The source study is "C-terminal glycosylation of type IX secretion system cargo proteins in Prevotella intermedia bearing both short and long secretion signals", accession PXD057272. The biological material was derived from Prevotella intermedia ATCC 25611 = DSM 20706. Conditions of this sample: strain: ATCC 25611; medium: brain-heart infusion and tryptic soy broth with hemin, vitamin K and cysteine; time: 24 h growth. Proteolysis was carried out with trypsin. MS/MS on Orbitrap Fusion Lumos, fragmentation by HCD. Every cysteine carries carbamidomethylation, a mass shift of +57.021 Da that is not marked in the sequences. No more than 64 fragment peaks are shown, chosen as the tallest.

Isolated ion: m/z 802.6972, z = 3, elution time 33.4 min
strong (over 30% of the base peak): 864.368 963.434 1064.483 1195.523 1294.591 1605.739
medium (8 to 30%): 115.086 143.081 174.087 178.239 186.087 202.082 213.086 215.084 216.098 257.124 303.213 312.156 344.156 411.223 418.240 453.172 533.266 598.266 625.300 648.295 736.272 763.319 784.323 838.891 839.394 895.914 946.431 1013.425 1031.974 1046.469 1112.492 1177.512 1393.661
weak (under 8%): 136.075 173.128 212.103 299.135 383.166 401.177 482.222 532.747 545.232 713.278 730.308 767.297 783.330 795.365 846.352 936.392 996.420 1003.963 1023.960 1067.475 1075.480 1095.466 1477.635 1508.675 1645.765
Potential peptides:
1) AANSGNTNAPDVVMTVTDDDDRK: 99%
Modifications: none
Calculated mass: 2405.0765 Da
Error: -2.8 ppm
Cleavages seen: 20 of 22
Fragment matches:
- a2, 115.086
- b2, 143.081
- internal NS-CO, 174.087
- internal AN, 186.087
- internal NS, 202.082
- internal PD, 213.086
- internal NT, 216.098
- b3, 257.124
- y2, 303.213
- internal PDV, 312.156
- b4, 344.156
- b5-H2O, 383.166
- b5, 401.177
- internal PDVV, 411.223
- y3, 418.240
- y8^2, 482.222
- y9^2, 532.747
- y4, 533.266
- y10^2, 598.266
- y5, 648.295
- b8-NH3, 713.278
- b8, 730.308
- y6, 763.319
- b9-H2O, 783.330
- b9-NH3, 784.323
- y15^2, 838.891
- y15^2 M+1, 839.394
- y7-H2O, 846.352
- y7, 864.368
- y16^2, 895.914
- y17^2, 946.431
- y8, 963.434
- b11, 1013.425
- y19^2, 1031.974
- y9-H2O, 1046.469
- y9, 1064.483
- y20^2, 1075.480
- b12-NH3, 1095.466
- b12, 1112.492
- y10-H2O, 1177.512
- y10, 1195.523
- y11, 1294.591
- y12, 1393.661
- y13, 1508.675
- y14, 1605.739